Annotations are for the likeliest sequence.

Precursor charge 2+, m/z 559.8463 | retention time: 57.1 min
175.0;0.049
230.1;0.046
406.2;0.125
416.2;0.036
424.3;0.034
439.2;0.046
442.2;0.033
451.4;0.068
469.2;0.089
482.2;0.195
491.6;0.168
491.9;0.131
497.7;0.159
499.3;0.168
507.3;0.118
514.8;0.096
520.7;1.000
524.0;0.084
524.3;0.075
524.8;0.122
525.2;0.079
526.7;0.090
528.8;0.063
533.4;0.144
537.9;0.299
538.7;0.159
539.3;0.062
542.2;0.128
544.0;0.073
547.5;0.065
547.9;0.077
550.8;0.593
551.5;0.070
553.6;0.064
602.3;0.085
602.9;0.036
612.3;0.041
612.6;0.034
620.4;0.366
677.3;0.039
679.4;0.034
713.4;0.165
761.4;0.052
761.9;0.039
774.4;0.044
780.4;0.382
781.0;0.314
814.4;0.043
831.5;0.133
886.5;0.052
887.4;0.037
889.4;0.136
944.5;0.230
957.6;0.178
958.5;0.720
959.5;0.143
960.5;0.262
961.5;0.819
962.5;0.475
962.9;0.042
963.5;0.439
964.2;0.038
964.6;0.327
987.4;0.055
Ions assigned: y1 175.0, y5 499.3, y6 612.3, y7 713.4, b1 406.2, b2 507.3, b3 620.4, b5 774.4, b6 831.5, b7 944.5, y5-NH3 482.2, b3-H2O 602.3, b6-NH3 814.4, p-H2O^2+ 550.8
Peptide call: [+304.2071]-TTLPGGLR
Conf.: 0.99
Chemical formula: C43[13C]7H88N12[15N]2O14
Calculated mass: 1117.6780 Da
Error: +0.0 ppm
Share of listed intensity explained: 22%
Backbone bonds with an ion: 6 of 7
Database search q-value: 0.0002
Residues whose order the peaks leave open: P4-G5

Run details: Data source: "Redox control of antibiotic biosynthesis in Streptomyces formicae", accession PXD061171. The biological source of the sample is Streptomyces formicae. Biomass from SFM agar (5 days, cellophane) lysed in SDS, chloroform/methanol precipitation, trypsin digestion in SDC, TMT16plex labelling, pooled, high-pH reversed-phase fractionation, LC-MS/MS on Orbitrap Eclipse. The sample: material: whole-cell biomass; medium: SFM agar; time: 5 days growth. Digestion enzyme: trypsin. For these measurements the instrument was Orbitrap Eclipse and fragmentation was done by CID. Fragment tolerance: 0.5 m/z.